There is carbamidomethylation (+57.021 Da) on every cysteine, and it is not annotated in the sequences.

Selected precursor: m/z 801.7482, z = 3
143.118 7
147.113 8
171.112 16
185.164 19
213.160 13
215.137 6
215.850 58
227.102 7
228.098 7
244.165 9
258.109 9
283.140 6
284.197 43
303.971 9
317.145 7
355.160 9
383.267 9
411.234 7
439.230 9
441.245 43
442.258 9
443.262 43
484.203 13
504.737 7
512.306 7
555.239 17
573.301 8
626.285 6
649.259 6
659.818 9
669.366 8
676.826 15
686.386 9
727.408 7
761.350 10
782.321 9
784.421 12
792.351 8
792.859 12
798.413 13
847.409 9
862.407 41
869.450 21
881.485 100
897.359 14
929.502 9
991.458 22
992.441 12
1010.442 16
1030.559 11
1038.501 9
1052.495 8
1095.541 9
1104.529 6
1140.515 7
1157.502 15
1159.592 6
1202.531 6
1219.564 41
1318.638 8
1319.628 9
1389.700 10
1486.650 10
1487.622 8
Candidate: WLVQAAEAPEQEAVPGGAGVPAAGK
Certainty: 0.90
Also possible: n/a
Mods: none
Molecular formula: C107H167N29O34
Calculated mass: 2402.2230 Da
Precursor mass error: -0.1 ppm
Intensity explained: 34%
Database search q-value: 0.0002
Protein match: Microtubule associated protein 6 (MAP6, E1B919)
Measured neutral mass: 2402.223 Da
Peaks accounted for: 147.113 -> y1; 443.262 -> y5; 727.408 -> y9; 784.421 -> y10; 881.485 -> y11; 441.245 -> y11++; 669.366 -> b6; 798.413 -> b7; 869.450 -> b8; 1095.541 -> b10; 283.140 -> internal PGGA; 355.160 -> internal PEQ; 439.230 -> internal PGGAGV; 484.203 -> internal PEQE; 555.239 -> internal PEQEA

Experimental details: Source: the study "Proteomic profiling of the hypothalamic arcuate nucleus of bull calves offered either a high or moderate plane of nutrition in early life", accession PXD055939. Source organism: Bos taurus. Sample details: material: hypothalamic arcuate nucleus. The proteins were cleaved with trypsin. The peptide ions were fragmented by HCD; the mass spectrometer was Q Exactive HF.